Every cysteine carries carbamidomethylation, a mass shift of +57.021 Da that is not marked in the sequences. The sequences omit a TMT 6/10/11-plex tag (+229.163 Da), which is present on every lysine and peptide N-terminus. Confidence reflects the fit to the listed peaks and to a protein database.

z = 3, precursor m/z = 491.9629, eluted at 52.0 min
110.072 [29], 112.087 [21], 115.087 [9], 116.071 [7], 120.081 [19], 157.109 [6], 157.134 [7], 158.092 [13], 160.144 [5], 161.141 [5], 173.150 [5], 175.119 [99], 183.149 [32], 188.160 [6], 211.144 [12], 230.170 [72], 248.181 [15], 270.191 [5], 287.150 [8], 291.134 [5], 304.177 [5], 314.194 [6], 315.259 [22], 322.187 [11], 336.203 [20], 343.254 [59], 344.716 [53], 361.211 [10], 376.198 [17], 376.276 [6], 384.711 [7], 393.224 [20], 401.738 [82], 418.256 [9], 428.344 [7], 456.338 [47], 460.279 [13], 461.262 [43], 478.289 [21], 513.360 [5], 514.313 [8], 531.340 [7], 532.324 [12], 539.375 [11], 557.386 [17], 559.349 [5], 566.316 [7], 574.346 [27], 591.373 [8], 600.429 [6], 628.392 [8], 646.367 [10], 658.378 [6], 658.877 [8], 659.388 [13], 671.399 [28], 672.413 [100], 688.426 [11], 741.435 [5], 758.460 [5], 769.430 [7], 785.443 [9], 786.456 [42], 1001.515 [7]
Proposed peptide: LITDNPIFRR
Confidence: 0.99
Chemical formula: C64[13C]4H113N18[15N]O17
Error: +0.2 ppm
Explained intensity: 79%
Backbone bonds with an ion: 8 of 9
Precursor neutral mass: 1472.867 Da
Order not shown by the fragments: F8-R9
What each peak is:
110.072 [29] = n/a, 112.087 [21] = imm R-NH3, 115.087 [9] = n/a, 116.071 [7] = n/a, 120.081 [19] = imm F, 157.109 [6] = y1-H2O, 157.134 [7] = n/a, 158.092 [13] = y1-NH3, 160.144 [5] = n/a, 161.141 [5] = n/a, 173.150 [5] = n/a, 175.119 [99] = y1, 183.149 [32] = internal-PI-CO, 188.160 [6] = n/a, 211.144 [12] = internal-PI, 230.170 [72] = intact tag, 248.181 [15] = n/a, 270.191 [5] = n/a, 287.150 [8] = n/a, 291.134 [5] = n/a, 304.177 [5] = internal-FR, 314.194 [6] = y2-NH3, 315.259 [22] = a1, 322.187 [11] = n/a, 336.203 [20] = y5-NH3++, 343.254 [59] = b1, 344.716 [53] = y5++, 361.211 [10] = n/a, 376.198 [17] = n/a, 376.276 [6] = n/a, 384.711 [7] = n/a, 393.224 [20] = y6-NH3++, 401.738 [82] = y6++, 418.256 [9] = n/a, 428.344 [7] = a2, 456.338 [47] = b2, 460.279 [13] = y3-H2O, 461.262 [43] = y3-NH3, 478.289 [21] = y3, 513.360 [5] = n/a, 514.313 [8] = internal-PIFR, 531.340 [7] = n/a, 532.324 [12] = n/a, 539.375 [11] = b3-H2O, 557.386 [17] = b3, 559.349 [5] = n/a, 566.316 [7] = y9++, 574.346 [27] = y4-NH3, 591.373 [8] = y4, 600.429 [6] = n/a, 628.392 [8] = n/a, 646.367 [10] = n/a, 658.378 [6] = n/a, 658.877 [8] = n/a, 659.388 [13] = n/a, 671.399 [28] = y5-NH3, 672.413 [100] = b4, 688.426 [11] = y5, 741.435 [5] = n/a, 758.460 [5] = a5, 769.430 [7] = b5-NH3, 785.443 [9] = y6-NH3, 786.456 [42] = b5, 1001.515 [7] = y8-NH3

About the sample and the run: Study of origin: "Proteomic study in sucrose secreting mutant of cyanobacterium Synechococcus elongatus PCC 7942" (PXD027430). The sample material stems from Synechococcus elongatus PCC 7942 = FACHB-805. The sample: strain: PCC 7942. The peptides result from digestion with trypsin. Instrument | Q Exactive HF.